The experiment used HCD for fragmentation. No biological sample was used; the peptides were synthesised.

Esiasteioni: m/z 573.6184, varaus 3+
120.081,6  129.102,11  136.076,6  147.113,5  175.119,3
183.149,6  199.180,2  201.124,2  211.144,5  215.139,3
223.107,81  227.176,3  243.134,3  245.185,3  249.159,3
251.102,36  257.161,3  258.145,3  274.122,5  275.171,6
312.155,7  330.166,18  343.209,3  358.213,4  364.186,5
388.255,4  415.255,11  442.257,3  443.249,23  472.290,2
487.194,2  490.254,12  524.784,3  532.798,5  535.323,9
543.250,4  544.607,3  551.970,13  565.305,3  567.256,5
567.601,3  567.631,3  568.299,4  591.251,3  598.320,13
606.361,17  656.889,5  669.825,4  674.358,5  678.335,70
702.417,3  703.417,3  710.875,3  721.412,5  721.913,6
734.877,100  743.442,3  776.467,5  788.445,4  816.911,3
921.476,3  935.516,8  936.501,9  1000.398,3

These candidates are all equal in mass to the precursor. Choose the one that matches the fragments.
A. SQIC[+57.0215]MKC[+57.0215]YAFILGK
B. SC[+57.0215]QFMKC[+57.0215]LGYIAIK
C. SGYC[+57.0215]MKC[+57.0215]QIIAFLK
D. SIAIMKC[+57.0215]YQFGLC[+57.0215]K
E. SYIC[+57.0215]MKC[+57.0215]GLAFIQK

Best fit: E

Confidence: very high, 99%
Annotation: 734.877 [y12++] | 223.107 [a2+] | 678.335 [y11++] | 251.102 [b2+] | 606.361 [y5+] | 598.320 [y10++] | 490.254 [y12+++] | 129.102 [y1-H2O+] | 535.323 [y4+] | 936.501 [y8+] | 120.081 [imm F] | 136.076 [imm Y] | 275.171 [y2+] | 147.113 [y1+] | 532.798 [y9++] | 776.467 [y7+] | 274.122 [int. IC[+57.0215]] | 364.186 [b3+] | 388.255 [y3+] | 669.825 [y11-NH3++] | 258.145 [y2-NH3+] | 1000.398 [b8+] | 702.417 [y6-NH3+] | 257.161 [y2-H2O+] | 544.607 [y13+++]